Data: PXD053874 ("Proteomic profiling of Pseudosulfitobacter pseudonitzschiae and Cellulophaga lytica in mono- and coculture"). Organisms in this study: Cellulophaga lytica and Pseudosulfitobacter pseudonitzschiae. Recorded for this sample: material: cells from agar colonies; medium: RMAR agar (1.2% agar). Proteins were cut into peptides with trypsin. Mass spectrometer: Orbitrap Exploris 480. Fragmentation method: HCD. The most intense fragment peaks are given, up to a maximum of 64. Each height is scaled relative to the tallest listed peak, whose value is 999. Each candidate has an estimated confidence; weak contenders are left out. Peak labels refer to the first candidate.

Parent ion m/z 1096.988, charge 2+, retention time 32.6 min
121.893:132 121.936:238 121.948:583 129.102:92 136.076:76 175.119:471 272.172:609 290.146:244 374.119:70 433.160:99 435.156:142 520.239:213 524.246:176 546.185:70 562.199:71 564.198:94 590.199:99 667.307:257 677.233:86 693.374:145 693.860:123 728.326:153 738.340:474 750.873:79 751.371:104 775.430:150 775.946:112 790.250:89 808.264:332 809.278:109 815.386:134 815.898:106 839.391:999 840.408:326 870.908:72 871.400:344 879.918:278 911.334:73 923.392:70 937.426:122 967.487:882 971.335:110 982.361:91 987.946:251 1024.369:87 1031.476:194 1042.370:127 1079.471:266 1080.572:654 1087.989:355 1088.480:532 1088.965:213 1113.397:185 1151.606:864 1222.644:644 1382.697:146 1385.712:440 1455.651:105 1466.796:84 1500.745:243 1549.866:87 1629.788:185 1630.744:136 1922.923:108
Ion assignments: y1 = 175.119 | y2 = 290.146 | y4 = 520.239 | y5 = 667.307 | y6 = 738.340 | y7 = 839.391 | y8 = 967.487 | y9 = 1080.572 | y10 = 1151.606 | y11 = 1222.644 | y12 = 1385.712 | y13 = 1500.745 | y13^2 = 750.873 | y14 = 1629.788 | y14^2 = 815.386 | y15^2 = 879.918 | y16^2 = 937.426 | y17^2 = 987.946 | y18^2 = 1031.476 | b4 = 435.156 | b5 = 564.198 | b7 = 808.264 | b8 = 971.335 | b9 = 1042.370 | b10 = 1113.397 | b13 = 1455.651 | b13^2 = 728.326 | y15-H2O^2 = 870.908 | y15-NH3^2 = 871.400 | b5-H2O = 546.185 | b7-H2O = 790.250 | b9-H2O = 1024.369 | prec-H2O^2 = 1087.989 | prec-NH3^2 = 1088.480 | internal-DEE = 374.119 | internal-STDE = 433.160 | imm. Y = 136.076 | y13^2 13C = 751.371
Leading candidate: MSTDEEDYAALKTAFTEDR [confident]
Monoisotopic mass: 2191.9579 Da
Intensity explained: 71%
Cleavages seen: 17 of 18
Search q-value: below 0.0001
Residues whose order the peaks leave open: T16-E17